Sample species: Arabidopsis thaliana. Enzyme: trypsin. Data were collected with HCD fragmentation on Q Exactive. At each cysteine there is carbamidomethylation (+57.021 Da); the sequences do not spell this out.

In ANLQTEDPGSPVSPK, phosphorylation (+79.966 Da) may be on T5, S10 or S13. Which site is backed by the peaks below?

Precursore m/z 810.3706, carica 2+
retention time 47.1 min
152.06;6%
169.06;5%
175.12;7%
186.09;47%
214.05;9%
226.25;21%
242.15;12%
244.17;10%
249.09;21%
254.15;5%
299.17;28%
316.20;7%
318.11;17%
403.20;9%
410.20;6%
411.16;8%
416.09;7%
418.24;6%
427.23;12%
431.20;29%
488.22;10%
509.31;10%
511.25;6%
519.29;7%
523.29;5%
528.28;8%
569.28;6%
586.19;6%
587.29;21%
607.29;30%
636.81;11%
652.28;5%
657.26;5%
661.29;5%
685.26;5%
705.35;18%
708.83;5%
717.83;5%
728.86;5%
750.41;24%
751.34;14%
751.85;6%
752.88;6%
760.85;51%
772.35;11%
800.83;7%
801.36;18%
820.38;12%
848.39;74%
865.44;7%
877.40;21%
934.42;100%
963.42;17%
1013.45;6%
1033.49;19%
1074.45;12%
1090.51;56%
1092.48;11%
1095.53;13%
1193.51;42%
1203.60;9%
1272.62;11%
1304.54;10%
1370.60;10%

Judged by y3+ at 411.16, y5+ at 607.29 and b10+ at 1013.45, the fit is to S13 and not to S10. Evidence: y5+ at 607.29, y8+ at 848.39 and y9+ at 963.42. Fits S13. Does not fit T5. Site = S13; peptide = ANLQTEDPGSPVS[Phospho]PK.

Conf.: confident
Assigned peaks: b2-NH3+ = 169.06, b2+ = 186.09, internal LQ = 242.15, y2+ = 244.17, b3+ = 299.17, b4-NH3+ = 410.20, y3+ = 411.16, b4+ = 427.23, y5-H3PO4+ = 509.31, b5-NH3+ = 511.25, b5+ = 528.28, y5+ = 607.29, y12-H2O++ = 652.28, y12++ = 661.29, y13-H2O++ = 708.83, y13++ = 717.83, y8-H3PO4+ = 750.41, y7+ = 751.34, b7+ = 772.35, parent-H2O++ = 801.36, y8+ = 848.39, y9-H3PO4+ = 865.44, y9+ = 963.42, b10+ = 1013.45, y10-H2O+ = 1074.45, y11-H3PO4+ = 1095.53, y11+ = 1193.51, y12-NH3+ = 1304.54